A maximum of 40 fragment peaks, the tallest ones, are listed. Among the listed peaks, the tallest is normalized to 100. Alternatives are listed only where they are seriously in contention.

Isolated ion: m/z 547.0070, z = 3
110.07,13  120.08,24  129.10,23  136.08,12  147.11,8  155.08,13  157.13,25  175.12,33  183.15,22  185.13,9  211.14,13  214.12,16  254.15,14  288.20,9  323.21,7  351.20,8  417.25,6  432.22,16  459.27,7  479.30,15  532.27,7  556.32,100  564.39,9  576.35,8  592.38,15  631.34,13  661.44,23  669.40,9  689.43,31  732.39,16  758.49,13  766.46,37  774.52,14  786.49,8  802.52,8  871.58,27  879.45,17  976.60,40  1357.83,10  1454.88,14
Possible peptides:
- ALPPGVKPLPLPVNAR | 0.99
Chemical formula: C77H131N21O18
Mass error: +0.7 ppm
Backbone bonds with an ion: 8 of 15
Stretches of unproven order: A1-L2, P4-K7, P8-L9, V13-A15
Fragment ions:
155.08: internal PG
157.13: a2
175.12: y1
183.15: internal LP-28
185.13: b2
211.14: internal LP
214.12: internal VN
254.15: internal PGV
323.21: b7-18^2+
351.20: internal PPGV
459.27: y4
479.30: internal PPGVK
556.32: y5
576.35: internal PPGVKP
592.38: internal PGVKPL
669.40: y6
766.46: y7
976.60: y9
1357.83: y13
1454.88: y14

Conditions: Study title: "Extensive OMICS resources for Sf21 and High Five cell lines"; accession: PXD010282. Species listed for the study: Spodoptera frugiperda and Trichoplusia ni. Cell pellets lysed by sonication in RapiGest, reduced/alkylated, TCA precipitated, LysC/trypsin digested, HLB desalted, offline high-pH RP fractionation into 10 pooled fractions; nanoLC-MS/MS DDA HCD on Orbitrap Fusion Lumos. The proteins had been digested by trypsin. Peaks come from MaxQuant's processed lists, in which most multiply charged fragments are given as 1+.